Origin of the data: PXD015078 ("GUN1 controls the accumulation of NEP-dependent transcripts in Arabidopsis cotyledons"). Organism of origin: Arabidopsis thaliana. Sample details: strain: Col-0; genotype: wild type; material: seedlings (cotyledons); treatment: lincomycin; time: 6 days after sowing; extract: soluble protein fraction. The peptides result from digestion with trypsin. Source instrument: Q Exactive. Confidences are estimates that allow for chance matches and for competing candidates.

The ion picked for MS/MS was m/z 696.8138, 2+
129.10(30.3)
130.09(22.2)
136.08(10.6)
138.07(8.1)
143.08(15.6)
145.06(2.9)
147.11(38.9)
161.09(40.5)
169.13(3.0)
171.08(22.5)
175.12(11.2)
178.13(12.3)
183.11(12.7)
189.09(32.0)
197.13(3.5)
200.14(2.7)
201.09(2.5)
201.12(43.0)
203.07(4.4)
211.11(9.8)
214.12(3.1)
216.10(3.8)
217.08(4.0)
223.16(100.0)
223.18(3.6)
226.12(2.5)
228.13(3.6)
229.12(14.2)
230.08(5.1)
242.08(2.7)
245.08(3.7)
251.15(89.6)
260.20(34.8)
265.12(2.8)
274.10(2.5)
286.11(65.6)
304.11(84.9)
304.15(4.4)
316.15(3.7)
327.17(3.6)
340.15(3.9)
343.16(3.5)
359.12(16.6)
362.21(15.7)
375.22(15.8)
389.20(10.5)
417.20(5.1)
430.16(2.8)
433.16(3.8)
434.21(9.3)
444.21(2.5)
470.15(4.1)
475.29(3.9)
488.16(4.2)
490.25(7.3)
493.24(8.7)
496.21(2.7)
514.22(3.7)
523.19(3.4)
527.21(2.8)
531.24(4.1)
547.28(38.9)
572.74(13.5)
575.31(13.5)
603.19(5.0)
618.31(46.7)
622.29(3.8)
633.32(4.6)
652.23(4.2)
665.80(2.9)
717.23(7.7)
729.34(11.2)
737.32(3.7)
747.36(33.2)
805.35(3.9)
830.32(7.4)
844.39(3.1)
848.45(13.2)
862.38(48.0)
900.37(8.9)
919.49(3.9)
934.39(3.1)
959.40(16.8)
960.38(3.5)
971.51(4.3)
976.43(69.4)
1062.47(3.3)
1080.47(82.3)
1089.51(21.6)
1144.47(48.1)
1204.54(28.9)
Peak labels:
- 147.11: y(1)+ +K
- 260.20: y(2)+ +I
- 375.22: y(3)+ +D
- 490.25: y(4)+ +D
- 547.28: y(5)+ +G
- 618.31: y(6)+ +A
- 747.36: y(7)+ +E
- 862.38: y(8)+ +D
- 976.43: y(9)+ +N
- 1089.51: y(10)+ +L
- 1204.54: y(11)+ +D
- 189.09: b(2)+ +TS
- 304.11: b(3)+ +D
- 417.20: b(4)+ +L
- 531.24: b(5)+ +N
- 129.10: y(1)-H2O+
- 130.09: y(1)-NH3+
- 729.34: y(7)-H2O+
- 959.40: y(9)-NH3+
- 171.08: b(2)-H2O+
- 286.11: b(3)-H2O+
- 514.22: b(5)-NH3+
- 161.09: a(2)+
- 389.20: a(4)+
- 200.14: int(LN-CO)
- 201.09: int(EA)
- 201.12: int(DL-CO)
- 203.07: int(SD)
- 217.08: int(DE-CO)
- 228.13: int(LN)
- 229.12: int(DL)
- 230.08: int(ND)
- 245.08: int(DE)
- 316.15: int(SDL)
- 343.16: int(DLN)
- 359.12: int(NDE)
- 430.16: int(NDEA)
Peptide: TSDLNDEAGDDIK, probability 0.99
Modifications: none
Calculated mass: 1391.6052 Da
Order not shown by the fragments: T1-S2